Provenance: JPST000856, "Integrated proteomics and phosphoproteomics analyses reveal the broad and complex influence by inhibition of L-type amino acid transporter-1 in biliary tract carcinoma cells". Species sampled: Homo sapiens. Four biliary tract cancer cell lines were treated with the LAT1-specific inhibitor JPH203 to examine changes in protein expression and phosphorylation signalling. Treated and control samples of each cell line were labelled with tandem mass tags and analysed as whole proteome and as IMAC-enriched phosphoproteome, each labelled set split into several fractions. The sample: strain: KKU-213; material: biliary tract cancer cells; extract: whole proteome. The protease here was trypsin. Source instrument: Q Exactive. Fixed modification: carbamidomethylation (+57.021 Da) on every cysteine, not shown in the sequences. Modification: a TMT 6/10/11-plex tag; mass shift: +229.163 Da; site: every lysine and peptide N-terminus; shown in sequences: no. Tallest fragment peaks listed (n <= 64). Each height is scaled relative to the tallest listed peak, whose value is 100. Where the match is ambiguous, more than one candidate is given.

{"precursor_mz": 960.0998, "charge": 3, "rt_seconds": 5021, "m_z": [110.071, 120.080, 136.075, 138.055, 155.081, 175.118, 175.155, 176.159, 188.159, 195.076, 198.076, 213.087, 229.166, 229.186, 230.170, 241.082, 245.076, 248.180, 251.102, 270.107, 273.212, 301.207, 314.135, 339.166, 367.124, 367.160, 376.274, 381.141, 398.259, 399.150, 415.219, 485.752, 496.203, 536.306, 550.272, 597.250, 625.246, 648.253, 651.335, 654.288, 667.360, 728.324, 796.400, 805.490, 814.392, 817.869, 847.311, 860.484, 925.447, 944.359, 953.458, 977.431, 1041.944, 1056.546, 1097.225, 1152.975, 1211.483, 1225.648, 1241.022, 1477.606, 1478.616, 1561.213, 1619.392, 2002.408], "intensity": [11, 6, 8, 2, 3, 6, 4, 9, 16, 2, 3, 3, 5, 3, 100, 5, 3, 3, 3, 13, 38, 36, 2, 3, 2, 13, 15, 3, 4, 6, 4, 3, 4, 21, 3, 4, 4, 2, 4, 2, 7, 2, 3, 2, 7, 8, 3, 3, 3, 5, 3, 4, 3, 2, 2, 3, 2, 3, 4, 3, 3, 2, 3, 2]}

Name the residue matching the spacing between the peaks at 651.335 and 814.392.
Observed difference: 163.057. Matching residue: tyrosine (Y). Residue mass: 163.063.

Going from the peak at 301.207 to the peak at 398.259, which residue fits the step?
The two peaks differ by 97.052; this matches proline (P), residue mass 97.053.

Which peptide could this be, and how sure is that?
{"APPGDEEGFDYNEEERYDCK": 0.99}

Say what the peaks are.
120.080,immonium F
136.075,immonium Y
230.170,whole tag
270.107,internal-PGD
273.212,a1
301.207,b1
367.160,internal-PPGD
376.274,y1
398.259,b2
399.150,internal-PGDE
485.752,y5²⁺
496.203,internal-PPGDE
536.306,y2
550.272,y6²⁺
625.246,internal-PPGDEE
651.335,y3
667.360,b5
796.400,b6
814.392,y4
817.869,y10²⁺
925.447,b7
953.458,y5-NH3
977.431,y13²⁺
1041.944,y14²⁺
1241.022,y18²⁺

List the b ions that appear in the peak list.
b1, b2, b5, b6 and b7.

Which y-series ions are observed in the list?
y1, y2, y3, y4, y5, y6, y10, y13, y14 and y18.

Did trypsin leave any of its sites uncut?
The number of missed sites is 1: after R16.

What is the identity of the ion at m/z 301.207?
The ion b1 gives the peak at m/z 301.207; it corresponds to the first residue (A), charge 1+.